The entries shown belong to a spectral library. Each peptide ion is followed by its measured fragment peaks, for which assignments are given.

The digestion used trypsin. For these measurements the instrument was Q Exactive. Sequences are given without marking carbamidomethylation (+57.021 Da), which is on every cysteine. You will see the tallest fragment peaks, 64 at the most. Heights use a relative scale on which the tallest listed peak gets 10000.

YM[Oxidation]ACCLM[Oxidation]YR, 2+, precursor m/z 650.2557
Mz:157.134; int:2979
Mz:158.093; int:307; assignment:y1-17
Mz:175.119; int:2084; assignment:y1
Mz:185.092; int:347
Mz:185.129; int:1217
Mz:186.087; int:401
Mz:191.085; int:667
Mz:212.103; int:496
Mz:213.087; int:364
Mz:219.079; int:379
Mz:219.113; int:2245
Mz:230.081; int:10000
Mz:230.113; int:430
Mz:242.150; int:352
Mz:247.108; int:3271; assignment:b2-64
Mz:269.126; int:287
Mz:287.099; int:458
Mz:287.136; int:735
Mz:290.150; int:308
Mz:294.080; int:464
Mz:311.107; int:3215; assignment:b2
Mz:313.187; int:888
Mz:318.145; int:827; assignment:b3-64
Mz:321.156; int:249; assignment:y2-17
Mz:338.183; int:1102; assignment:y2
Mz:361.184; int:1870
Mz:364.132; int:267; assignment:b3-18
Mz:380.158; int:316
Mz:382.142; int:752; assignment:b3
Mz:398.167; int:570
Mz:414.235; int:321
Mz:421.221; int:559; assignment:y3-64
Mz:474.268; int:1539
Mz:485.219; int:969; assignment:y3
Mz:497.235; int:393
Mz:534.304; int:690; assignment:y4-64
Mz:540.288; int:405
Mz:540.783; int:303
Mz:549.288; int:1124
Mz:584.317; int:242
Mz:585.298; int:450
Mz:586.251; int:504
Mz:598.304; int:697; assignment:y4
Mz:602.326; int:2118
Mz:694.335; int:1580; assignment:y5-64
Mz:701.396; int:1453
Mz:758.330; int:1410; assignment:y5
Mz:829.455; int:771
Mz:834.395; int:242
Mz:854.367; int:3010; assignment:y6-64
Mz:886.476; int:3489
Mz:918.365; int:1735; assignment:y6
Mz:925.403; int:8335; assignment:y7-64
Mz:969.513; int:240
Mz:970.500; int:331
Mz:987.523; int:4224
Mz:989.397; int:3887; assignment:y7
Mz:999.391; int:276
Mz:1008.438; int:389
Mz:1072.435; int:454; assignment:y8-64
Mz:1097.568; int:449
Mz:1098.563; int:780
Mz:1115.582; int:1713
Mz:1162.516; int:355
Chance of being right: 99%

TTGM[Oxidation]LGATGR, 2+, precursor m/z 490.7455
Mz:157.097; int:1041
Mz:158.093; int:487; assignment:y1-17
Mz:159.076; int:1680; assignment:internal-TG
Mz:173.129; int:443
Mz:175.107; int:3777; assignment:a2
Mz:175.120; int:431; assignment:y1
Mz:185.092; int:1055; assignment:b2-18
Mz:188.037; int:1600
Mz:198.087; int:752
Mz:203.103; int:3010; assignment:b2
Mz:205.065; int:1934; assignment:internal-GM[Oxidation]
Mz:232.139; int:414; assignment:y2
Mz:242.114; int:2939; assignment:b3-18
Mz:254.150; int:1858
Mz:260.124; int:944; assignment:b3
Mz:333.190; int:621; assignment:y3
Mz:345.124; int:526
Mz:365.187; int:572
Mz:404.228; int:1257; assignment:y4
Mz:407.162; int:683; assignment:b4
Mz:461.248; int:10000; assignment:y5
Mz:573.298; int:631
Mz:574.332; int:8599; assignment:y6
Mz:637.301; int:817
Mz:657.367; int:640; assignment:y7-64
Mz:658.371; int:735
Mz:708.333; int:2028
Mz:714.390; int:6846; assignment:y8-64
Mz:721.362; int:757; assignment:y7
Mz:778.387; int:5127; assignment:y8
Chance of being right: 99%